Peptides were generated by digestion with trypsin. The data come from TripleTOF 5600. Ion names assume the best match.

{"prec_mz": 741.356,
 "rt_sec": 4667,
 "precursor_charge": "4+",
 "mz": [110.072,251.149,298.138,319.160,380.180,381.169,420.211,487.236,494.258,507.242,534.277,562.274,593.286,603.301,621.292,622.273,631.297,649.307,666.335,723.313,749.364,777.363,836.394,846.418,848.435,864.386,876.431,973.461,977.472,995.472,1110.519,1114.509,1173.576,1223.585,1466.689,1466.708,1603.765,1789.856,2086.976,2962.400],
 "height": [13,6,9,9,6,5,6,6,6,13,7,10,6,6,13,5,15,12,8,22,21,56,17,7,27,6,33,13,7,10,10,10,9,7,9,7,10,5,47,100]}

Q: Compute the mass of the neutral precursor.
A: The m/z less the proton mass (1.00728), all multiplied by 4, is 2961.395 Da.

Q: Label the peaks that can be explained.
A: 319.160 is y3, 420.211 is y4, 507.242 is y5, 622.273 is y6, 723.313 is y7, 836.394 is y8, 973.461 is y9, 487.236 is y9++, 1110.519 is y10, 1223.585 is y11, 1466.708 is y13, 1603.765 is y14, 1789.856 is y15, 2086.976 is y18, 562.274 is b5, 649.307 is b6, 777.363 is b7, 876.431 is b8, 1173.576 is b11, 995.472 is b17++, 603.301 is y11-H2O++, 631.297 is b6-H2O, 380.180 is b7-H2O++, 534.277 is a5, 848.435 is a8, 2962.400 is prec, 251.149 is internal LH, 298.138 is internal PAE, 381.169 is internal WHG, 110.072 is immonium H

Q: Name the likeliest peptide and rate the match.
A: GRYNASQVPAEWHGWLHHITDSTGDK, 0.99

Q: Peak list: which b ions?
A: b5, b6, b7, b8, b11 and b17.

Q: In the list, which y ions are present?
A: y3, y4, y5, y6, y7, y8, y9, y10, y11, y13, y14, y15 and y18.

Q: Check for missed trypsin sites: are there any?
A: n = 1; after R2.